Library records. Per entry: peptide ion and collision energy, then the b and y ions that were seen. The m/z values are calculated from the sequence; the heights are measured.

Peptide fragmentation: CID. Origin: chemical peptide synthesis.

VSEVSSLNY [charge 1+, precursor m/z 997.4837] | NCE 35
-----
[296.124, 5] [y(2)+]
[316.150, 13] [b(3)+]
[409.208, 4] [y(3)+]
[415.219, 12] [b(4)+]
[496.240, 10] [y(4)+]
[502.251, 14] [b(5)+]
[583.272, 44] [y(5)+]
[589.283, 13] [b(6)+]
[682.341, 37] [y(6)+]
[702.367, 85] [b(7)+]
[811.383, 12] [y(7)+]
[816.410, 100] [b(8)+]
[898.415, 3] [y(8)+]
-----

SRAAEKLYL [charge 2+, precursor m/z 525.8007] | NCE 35
-----
[244.140, 4] [b(2)+]
[295.165, 48] [y(2)+]
[315.178, 1] [b(3)+]
[322.180, 2] [b(6)++]
[378.722, 22] [b(7)++]
[386.215, 6] [b(4)+]
[404.234, 22] [y(7)++]
[408.249, 2] [y(3)+]
[460.253, 100] [b(8)++]
[515.257, 20] [b(5)+]
[536.344, 4] [y(4)+]
[643.352, 43] [b(6)+]
[756.436, 67] [b(7)+]
[807.461, 5] [y(7)+]
-----

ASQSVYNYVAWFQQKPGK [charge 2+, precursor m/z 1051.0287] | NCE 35
-----
[301.187, 11] [y(3)+]
[374.167, 1] [b(4)+]
[429.282, 12] [y(4)+]
[473.235, 5] [b(5)+]
[557.341, 7] [y(5)+]
[594.830, 2] [y(10)++]
[636.299, 3] [b(6)+]
[676.362, 2] [y(11)++]
[685.399, 16] [y(6)+]
[733.383, 8] [y(12)++]
[750.342, 4] [b(7)+]
[814.915, 19] [y(13)++]
[832.468, 57] [y(7)+]
[864.449, 10] [y(14)++]
[907.965, 14] [y(15)++]
[913.405, 11] [b(8)+]
[949.465, 3] [b(16)++]
[971.994, 15] [y(16)++]
[977.976, 7] [b(17)++]
[1012.473, 17] [b(9)+]
[1015.510, 11] [y(17)++]
[1018.547, 86] [y(8)+]
[1083.510, 12] [b(10)+]
[1089.584, 100] [y(9)+]
[1188.652, 54] [y(10)+]
[1269.590, 18] [b(11)+]
[1351.716, 35] [y(11)+]
[1416.658, 11] [b(12)+]
[1465.759, 40] [y(12)+]
[1544.717, 7] [b(13)+]
[1628.822, 57] [y(13)+]
[1672.775, 11] [b(14)+]
[1727.890, 5] [y(14)+]
[1800.870, 21] [b(15)+]
[1814.922, 4] [y(15)+]
-----

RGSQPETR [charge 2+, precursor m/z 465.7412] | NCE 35
-----
[175.119, 4] [y(1)+]
[276.167, 96] [y(2)+]
[328.162, 2] [b(6)++]
[387.691, 38] [y(7)++]
[429.220, 6] [b(4)+]
[502.262, 11] [y(4)+]
[526.273, 2] [b(5)+]
[630.321, 1] [y(5)+]
[655.316, 100] [b(6)+]
[717.353, 2] [y(6)+]
[756.363, 7] [b(7)+]
[774.374, 8] [y(7)+]
-----

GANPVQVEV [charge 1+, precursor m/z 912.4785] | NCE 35
-----
[340.162, 1] [b(4)+]
[439.230, 4] [b(5)+]
[474.256, 5] [y(4)+]
[567.289, 17] [b(6)+]
[666.357, 69] [b(7)+]
[670.377, 28] [y(6)+]
[784.420, 8] [y(7)+]
[795.400, 100] [b(8)+]
-----